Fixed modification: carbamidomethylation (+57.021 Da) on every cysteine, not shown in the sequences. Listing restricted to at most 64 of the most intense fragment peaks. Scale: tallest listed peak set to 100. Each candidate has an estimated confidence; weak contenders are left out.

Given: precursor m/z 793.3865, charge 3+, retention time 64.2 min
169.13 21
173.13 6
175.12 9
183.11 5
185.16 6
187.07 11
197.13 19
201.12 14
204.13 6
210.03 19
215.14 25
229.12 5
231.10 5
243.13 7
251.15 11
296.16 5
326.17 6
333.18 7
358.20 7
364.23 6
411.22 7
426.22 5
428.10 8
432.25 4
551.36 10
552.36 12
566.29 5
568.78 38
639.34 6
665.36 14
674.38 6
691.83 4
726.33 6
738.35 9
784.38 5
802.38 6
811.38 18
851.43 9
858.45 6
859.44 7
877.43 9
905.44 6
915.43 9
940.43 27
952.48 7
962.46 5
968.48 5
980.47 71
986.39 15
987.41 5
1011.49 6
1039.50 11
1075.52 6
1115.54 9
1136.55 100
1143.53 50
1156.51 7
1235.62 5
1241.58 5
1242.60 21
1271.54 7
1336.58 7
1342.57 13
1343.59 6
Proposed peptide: LHISDVEGEYVPVEGDEVTYK
How sure: almost certain, 99%
PTMs: none
Molecular formula: C106H160N24O38
Calculated monoisotopic mass: 2377.1325 Da
Precursor error: +2.2 ppm
Taxon: Homo sapiens
Order taken from the database: L1-H2, S4-D5, E7-G8, G15-D16, E17-V18, T19-K21
Identified fragments:
169.13 21 internal-VP-CO
173.13 6 internal-IS-CO
175.12 9 ?
183.11 5 internal-IS-H2O
185.16 6 ?
187.07 11 internal-EG
197.13 19 internal-VP
201.12 14 internal-IS
204.13 6 ?
210.03 19 ?
215.14 25 ?
229.12 5 internal-VE
231.10 5 ?
243.13 7 ?
251.15 11 b2
296.16 5 ?
326.17 6 internal-PVE
333.18 7 ?
358.20 7 ?
364.23 6 b3
411.22 7 y3
426.22 5 b8^2
428.10 8 ?
432.25 4 ?
551.36 10 ?
552.36 12 ?
566.29 5 b5
568.78 38 y10^2
639.34 6 y5
665.36 14 b6
674.38 6 ?
691.83 4 ?
726.33 6 ?
738.35 9 ?
784.38 5 ?
802.38 6 ?
811.38 18 y7
851.43 9 b8
858.45 6 ?
859.44 7 ?
877.43 9 ?
905.44 6 ?
915.43 9 ?
940.43 27 y8
952.48 7 a9
962.46 5 b9-H2O
968.48 5 ?
980.47 71 b9
986.39 15 ?
987.41 5 ?
1011.49 6 ?
1039.50 11 y9
1075.52 6 ?
1115.54 9 a10
1136.55 100 y10
1143.53 50 b10
1156.51 7 ?
1235.62 5 y11
1241.58 5 ?
1242.60 21 b11
1271.54 7 ?
1336.58 7 ?
1342.57 13 ?
1343.59 6 ?

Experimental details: The sample was obtained from Homo sapiens. Recorded for this sample: material: lung tissue; clinical group: lung adenocarcinoma tumor; method: nanoLC-MS/MS, Q Exactive Plus, data-dependent, label-free. Fragmentation mode: HCD.